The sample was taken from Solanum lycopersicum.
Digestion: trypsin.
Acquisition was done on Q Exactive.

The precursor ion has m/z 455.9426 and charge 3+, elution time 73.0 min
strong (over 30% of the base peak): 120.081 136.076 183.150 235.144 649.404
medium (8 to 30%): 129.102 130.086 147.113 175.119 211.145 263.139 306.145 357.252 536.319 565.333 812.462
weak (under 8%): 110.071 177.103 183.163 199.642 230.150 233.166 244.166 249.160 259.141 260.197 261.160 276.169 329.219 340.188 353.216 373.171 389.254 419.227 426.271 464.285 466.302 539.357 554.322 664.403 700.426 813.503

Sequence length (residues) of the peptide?
12 residues.

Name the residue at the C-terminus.
Lysine, K.

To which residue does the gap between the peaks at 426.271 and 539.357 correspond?
The gap equals 113.086 and corresponds to leucine or isoleucine (L/I), which has a residue mass of 113.084.

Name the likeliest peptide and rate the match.
TKVPIYVTGFIK
Reliability: almost certain, 99%

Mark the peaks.
ion	m/z
Imm-F	120.081
y1-H2O	129.102
y1-NH3	130.086
Imm-Y	136.076
y1	147.113
b2	230.150
y2	260.197
int. TGF	306.145
b3	329.219
y3-H2O	389.254
int. TGFI	419.227
b4	426.271
y4	464.285
b5	539.357
y5	565.333
y6	664.403

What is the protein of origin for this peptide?
Dolichyl-diphosphooligosaccharide--protein glycosyltransferase subunit 2 (A0A3Q7H898), residues 192 to 203.

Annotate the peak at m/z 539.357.
You are looking at b5 at m/z 539.357, which corresponds to the first 5 residues (TKVPI), charge 1+.